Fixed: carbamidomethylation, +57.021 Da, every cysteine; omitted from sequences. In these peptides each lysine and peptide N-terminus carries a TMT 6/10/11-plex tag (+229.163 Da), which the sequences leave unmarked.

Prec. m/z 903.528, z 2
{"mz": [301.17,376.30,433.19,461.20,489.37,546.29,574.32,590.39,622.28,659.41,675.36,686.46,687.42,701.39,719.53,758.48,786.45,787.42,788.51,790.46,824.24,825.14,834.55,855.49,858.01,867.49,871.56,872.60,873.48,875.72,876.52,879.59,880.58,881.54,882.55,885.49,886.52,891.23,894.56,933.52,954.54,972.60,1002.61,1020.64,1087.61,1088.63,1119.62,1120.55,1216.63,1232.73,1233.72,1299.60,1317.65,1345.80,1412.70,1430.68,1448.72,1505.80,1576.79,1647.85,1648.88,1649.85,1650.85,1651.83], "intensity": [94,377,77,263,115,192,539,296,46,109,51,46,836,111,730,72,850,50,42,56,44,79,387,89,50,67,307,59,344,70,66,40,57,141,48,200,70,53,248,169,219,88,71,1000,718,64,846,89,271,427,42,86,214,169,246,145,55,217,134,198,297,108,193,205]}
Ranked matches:
1. ACLIVSVDETIK (confidence 0.99)
Molecular formula: C74[13C]8H142N16[15N]2O24S
Calculated monoisotopic mass: 1805.0374 Da
Cleavages seen: 11 of 11
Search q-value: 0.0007
Protein: T-complex protein 1 subunit eta (CCT7, Q99832)
Location: 510-521
Organism: Homo sapiens
Precursor neutral mass: 1805.041 Da
Order not shown by the fragments: none
Peak labels:
301.17 → b1+
376.30 → y1+
433.19 → a2+
461.20 → b2+
489.37 → y2+
546.29 → a3+
574.32 → b3+
590.39 → y3+
659.41 → a4+
687.42 → b4+
701.39 → y4-H2O+
719.53 → y4+
758.48 → a5+
786.45 → b5+
787.42 → b5+ isotope
834.55 → y5+
855.49 → b6-H2O+
873.48 → b6+
894.56 → prec-H2O++
933.52 → y6+
954.54 → b7-H2O+
972.60 → b7+
1002.61 → y7-H2O+
1020.64 → y7+
1087.61 → b8+
1088.63 → b8+ isotope
1119.62 → y8+
1120.55 → y8+ isotope
1216.63 → b9+
1232.73 → y9+
1233.72 → y9+ isotope
1299.60 → b10-H2O+
1317.65 → b10+
1345.80 → y10+
1412.70 → b11-H2O+
1430.68 → b11+
1505.80 → y11+

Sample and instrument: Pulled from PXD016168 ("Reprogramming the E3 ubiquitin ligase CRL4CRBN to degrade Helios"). Origin (species): Homo sapiens. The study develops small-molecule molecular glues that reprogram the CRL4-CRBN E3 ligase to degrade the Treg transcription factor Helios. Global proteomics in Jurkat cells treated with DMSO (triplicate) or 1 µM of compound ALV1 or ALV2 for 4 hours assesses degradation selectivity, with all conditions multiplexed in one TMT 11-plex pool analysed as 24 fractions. Sample conditions: run type: fraction series; strain: Jurkat; material: cells; health: T-cell acute lymphoblastic leukemia cell line; time: 4 hours; tmt channels: vehicle (DMSO) x3, ALV1 1 µM, ALV2 1 µM; fraction: 5. For digestion, trypsin was used. Tandem mass spectra were obtained on Orbitrap Fusion Lumos by means of CID fragmentation. Fragments were measured at unit resolution, so match them within 0.5 m/z.